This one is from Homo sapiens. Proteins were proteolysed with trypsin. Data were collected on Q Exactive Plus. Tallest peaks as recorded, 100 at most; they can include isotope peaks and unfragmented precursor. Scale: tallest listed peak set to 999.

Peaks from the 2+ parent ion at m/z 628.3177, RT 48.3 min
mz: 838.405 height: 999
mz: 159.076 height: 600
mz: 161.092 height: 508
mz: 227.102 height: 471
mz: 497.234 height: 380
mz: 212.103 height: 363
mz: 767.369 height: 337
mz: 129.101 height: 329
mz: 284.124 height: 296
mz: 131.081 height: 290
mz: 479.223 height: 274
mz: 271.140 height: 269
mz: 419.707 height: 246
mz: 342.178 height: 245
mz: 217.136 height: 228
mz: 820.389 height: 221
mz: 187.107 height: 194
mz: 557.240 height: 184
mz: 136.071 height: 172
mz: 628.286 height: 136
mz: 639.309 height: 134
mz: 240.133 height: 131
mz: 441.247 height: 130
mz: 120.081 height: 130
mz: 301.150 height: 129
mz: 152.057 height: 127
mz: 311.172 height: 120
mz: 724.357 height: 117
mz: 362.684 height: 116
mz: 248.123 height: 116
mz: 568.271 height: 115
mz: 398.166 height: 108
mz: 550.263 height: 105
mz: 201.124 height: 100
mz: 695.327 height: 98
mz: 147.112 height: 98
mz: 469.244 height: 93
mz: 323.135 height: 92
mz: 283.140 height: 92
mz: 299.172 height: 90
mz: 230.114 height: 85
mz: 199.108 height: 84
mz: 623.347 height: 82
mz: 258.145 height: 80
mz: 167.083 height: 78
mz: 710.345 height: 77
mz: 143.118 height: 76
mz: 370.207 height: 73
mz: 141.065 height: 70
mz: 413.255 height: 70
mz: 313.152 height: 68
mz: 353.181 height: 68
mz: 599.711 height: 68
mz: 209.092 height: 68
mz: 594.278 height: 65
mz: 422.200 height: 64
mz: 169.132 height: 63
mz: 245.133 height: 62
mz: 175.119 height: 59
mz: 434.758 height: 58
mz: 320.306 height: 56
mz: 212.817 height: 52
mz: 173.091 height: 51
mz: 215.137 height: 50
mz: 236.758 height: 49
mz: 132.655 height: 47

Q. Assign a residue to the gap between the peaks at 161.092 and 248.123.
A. The interval measures 87.031 and matches serine (S), residue mass 87.032.

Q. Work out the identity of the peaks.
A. [(161.092, "y2"), (212.103, "b3"), (230.114, "y3-H2O"), (240.133, "internal VAS-H2O"), (248.123, "y3"), (258.145, "internal VAS"), (271.140, "internal AAQ"), (284.124, "internal GPE"), (299.172, "internal QAV"), (301.150, "y4-H2O"), (323.135, "b4-H2O"), (342.178, "internal AAQA"), (370.207, "internal VAAQ"), (398.166, "b5"), (479.223, "b6-H2O"), (497.234, "b6"), (550.263, "b7-H2O"), (568.271, "b7"), (639.309, "b8"), (767.369, "b9"), (820.389, "b10-H2O"), (838.405, "b10")]

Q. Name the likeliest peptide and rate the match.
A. GGPEGVAAQAVASAA
Match confidence: 0.99
Competing matches: nothing close

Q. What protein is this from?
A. SWI/SNF-related matrix-associated actin-dependent regulator of chromatin subfamily A member 5 (SMARCA5, O60264), residues 35 to 49.

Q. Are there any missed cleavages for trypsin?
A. Missed cleavages: none.

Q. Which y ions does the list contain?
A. y2 and y3.